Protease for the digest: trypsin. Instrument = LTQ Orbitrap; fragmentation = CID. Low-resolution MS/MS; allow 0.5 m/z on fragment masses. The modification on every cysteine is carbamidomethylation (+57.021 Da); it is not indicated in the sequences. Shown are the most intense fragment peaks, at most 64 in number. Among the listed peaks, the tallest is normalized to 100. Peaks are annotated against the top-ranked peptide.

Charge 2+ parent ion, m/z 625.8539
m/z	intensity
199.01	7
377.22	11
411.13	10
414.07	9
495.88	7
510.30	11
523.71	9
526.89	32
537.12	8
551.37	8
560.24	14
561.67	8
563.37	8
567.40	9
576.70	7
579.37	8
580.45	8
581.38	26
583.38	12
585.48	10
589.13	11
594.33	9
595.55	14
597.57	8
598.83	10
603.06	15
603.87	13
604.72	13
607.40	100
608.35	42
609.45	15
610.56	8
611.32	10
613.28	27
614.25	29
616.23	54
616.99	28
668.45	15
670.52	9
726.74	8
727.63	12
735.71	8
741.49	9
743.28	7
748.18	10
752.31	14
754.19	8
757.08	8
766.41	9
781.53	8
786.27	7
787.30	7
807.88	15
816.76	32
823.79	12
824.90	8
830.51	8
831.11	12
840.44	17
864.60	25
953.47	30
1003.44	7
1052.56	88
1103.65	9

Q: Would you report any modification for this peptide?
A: No, nothing to report.

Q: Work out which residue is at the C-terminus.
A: Lysine, symbol K.

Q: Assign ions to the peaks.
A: 411.13 (y3 +YTK); 581.38 (y5 +GI); 668.45 (y6 +S); 781.53 (y7 +I); 953.47 (y9 +GD); 1052.56 (y10 +V); 526.89 (y10^2); 199.01 (b2 +VV); 583.38 (b6); 670.52 (b7 +S); 840.44 (b9 +GI); 1003.44 (b10 +Y); 563.37 (y5-H2O)

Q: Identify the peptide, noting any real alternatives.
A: VVVGDISGIYTK (99%)

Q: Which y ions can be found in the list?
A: y3, y5, y6, y7, y9 and y10.

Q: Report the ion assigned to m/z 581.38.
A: The ion observed at m/z 581.38 is y5. It represents the last 5 residues (GIYTK), charge 1+.

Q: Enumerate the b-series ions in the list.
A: b2, b6, b7, b9 and b10.